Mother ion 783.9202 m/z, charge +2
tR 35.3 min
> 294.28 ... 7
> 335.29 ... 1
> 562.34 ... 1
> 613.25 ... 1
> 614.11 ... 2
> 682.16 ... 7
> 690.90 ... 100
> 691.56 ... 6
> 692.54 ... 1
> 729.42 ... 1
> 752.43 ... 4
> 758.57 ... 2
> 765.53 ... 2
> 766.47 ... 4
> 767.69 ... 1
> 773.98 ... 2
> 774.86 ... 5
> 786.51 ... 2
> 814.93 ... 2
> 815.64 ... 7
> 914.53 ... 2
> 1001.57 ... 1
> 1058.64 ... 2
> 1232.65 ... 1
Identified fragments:
y3	335.29
y6	562.34
y8	758.57
y9	815.64
y12	1058.64
y14 2+	614.11
y16 2+	690.90
b9	752.43
b15	1232.65
y16-H2O 2+	682.16
p-H2O 2+	774.86
Interpretation: GEPGPAGSVGPVGAVGPR(+6), very high
PTMs: a heavy SILAC label on R18
Elemental formula: C61[13C]6H109N21O22
Theoretical neutral mass: 1565.8257 Da
Explained intensity: 81%
Bonds covered: 7 of 17
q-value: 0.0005
Organism: Mus musculus
Observed mass: 1565.826 Da

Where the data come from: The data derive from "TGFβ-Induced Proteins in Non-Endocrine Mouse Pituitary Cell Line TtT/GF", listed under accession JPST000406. Sample organism: Mus musculus. Experimental condition: strain: TtT/GF; material: cultured cells; silac mix: vehicle (light) and TGFβ (heavy); fraction: fraction 9. The enzyme used for digestion was trypsin. The experiment used LTQ Orbitrap as its mass spectrometer. Low-resolution MS/MS; allow 0.5 m/z on fragment masses.